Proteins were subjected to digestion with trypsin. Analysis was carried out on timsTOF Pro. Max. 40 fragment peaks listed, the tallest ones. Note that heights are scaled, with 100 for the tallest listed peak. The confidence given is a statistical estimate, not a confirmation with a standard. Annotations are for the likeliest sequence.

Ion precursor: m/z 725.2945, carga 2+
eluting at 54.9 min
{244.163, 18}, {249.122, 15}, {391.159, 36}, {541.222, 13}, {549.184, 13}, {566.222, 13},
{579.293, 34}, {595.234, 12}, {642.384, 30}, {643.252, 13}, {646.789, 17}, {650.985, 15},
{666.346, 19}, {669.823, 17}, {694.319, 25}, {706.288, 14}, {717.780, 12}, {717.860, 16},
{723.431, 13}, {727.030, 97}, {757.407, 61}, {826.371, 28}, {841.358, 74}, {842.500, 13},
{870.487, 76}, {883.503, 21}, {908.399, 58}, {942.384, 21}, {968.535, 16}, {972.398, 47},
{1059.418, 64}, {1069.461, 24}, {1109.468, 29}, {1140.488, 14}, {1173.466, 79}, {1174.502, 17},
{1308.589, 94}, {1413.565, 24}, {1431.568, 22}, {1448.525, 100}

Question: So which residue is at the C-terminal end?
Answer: Lysine [K].

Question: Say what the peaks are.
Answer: y2 244.163 | a2 249.122 | b3 391.159 | y5 579.293 | y11-NH3++ 643.252 | y6 694.319 | y7 841.358 | y8-CH4SO 908.399 | y8 972.398 | y9 1059.418 | y10-CH4SO 1109.468 | y10 1173.466

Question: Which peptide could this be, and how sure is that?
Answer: FENSMM[+15.9949]DMGFPK
Est. probability: 0.98

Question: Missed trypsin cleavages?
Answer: Zero.